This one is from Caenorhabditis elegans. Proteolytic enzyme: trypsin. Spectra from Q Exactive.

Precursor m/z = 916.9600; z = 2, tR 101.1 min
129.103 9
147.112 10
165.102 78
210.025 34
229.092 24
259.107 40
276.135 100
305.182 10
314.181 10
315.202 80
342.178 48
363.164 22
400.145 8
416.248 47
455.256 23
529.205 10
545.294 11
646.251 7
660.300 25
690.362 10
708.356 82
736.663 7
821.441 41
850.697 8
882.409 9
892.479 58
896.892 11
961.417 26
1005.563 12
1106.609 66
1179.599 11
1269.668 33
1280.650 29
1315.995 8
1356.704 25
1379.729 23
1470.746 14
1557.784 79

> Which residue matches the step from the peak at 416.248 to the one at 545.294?
The gap is 129.046, which matches glutamate (E), residue mass 129.043.

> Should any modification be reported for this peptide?
No.

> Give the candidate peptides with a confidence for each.
1. FQSNSYTLAIYETPAK 99%

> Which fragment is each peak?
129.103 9 y1-H2O
147.112 10 y1
165.102 78 unknown
210.025 34 unknown
229.092 24 unknown
259.107 40 b2-NH3
276.135 100 b2
305.182 10 unknown
314.181 10 unknown
315.202 80 y3
342.178 48 unknown
363.164 22 b3
400.145 8 unknown
416.248 47 y4
455.256 23 unknown
529.205 10 unknown
545.294 11 y5
646.251 7 unknown
660.300 25 unknown
690.362 10 unknown
708.356 82 y6
736.663 7 unknown
821.441 41 y7
850.697 8 unknown
882.409 9 unknown
892.479 58 y8
896.892 11 unknown
961.417 26 unknown
1005.563 12 y9
1106.609 66 y10
1179.599 11 unknown
1269.668 33 y11
1280.650 29 unknown
1315.995 8 unknown
1356.704 25 y12
1379.729 23 unknown
1470.746 14 y13
1557.784 79 y14

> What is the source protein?
Ground-like domain-containing protein (grd-3, Q9TYW7), residues 105 to 120.